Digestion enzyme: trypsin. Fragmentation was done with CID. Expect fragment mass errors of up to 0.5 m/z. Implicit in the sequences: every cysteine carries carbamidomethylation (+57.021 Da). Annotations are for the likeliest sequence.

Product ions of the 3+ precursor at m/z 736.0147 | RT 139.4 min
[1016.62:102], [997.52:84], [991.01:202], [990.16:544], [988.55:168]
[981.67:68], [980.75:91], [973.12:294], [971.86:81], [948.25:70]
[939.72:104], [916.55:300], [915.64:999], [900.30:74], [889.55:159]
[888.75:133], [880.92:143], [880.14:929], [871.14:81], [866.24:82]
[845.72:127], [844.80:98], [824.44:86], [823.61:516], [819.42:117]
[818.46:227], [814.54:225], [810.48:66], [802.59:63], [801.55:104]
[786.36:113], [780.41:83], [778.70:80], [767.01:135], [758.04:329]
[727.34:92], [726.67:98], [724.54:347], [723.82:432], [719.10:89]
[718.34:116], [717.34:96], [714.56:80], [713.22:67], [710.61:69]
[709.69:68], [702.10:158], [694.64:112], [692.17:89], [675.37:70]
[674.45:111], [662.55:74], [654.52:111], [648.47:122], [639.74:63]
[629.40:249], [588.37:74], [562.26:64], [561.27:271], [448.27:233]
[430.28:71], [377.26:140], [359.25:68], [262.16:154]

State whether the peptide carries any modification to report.
Nope.

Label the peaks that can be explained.
m/z 915.64: b17(2+)
m/z 880.14: b16(2+)
m/z 823.61: b15(2+)
m/z 758.04: b14-18(2+)
m/z 973.12: b18(2+)
m/z 561.27: y5
m/z 629.40: b11(2+)
m/z 448.27: y4
m/z 818.46: y8
m/z 262.16: y2
m/z 377.26: y3
m/z 767.01: b14(2+)
m/z 819.42: y8 isotope
m/z 674.45: y6
m/z 1016.62: b19(2+)
m/z 980.75: y18(2+)
m/z 871.14: b16-18(2+)
m/z 430.28: y4-18

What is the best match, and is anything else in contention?
1. VFEVDDHIACAMSGLIADSR (99%)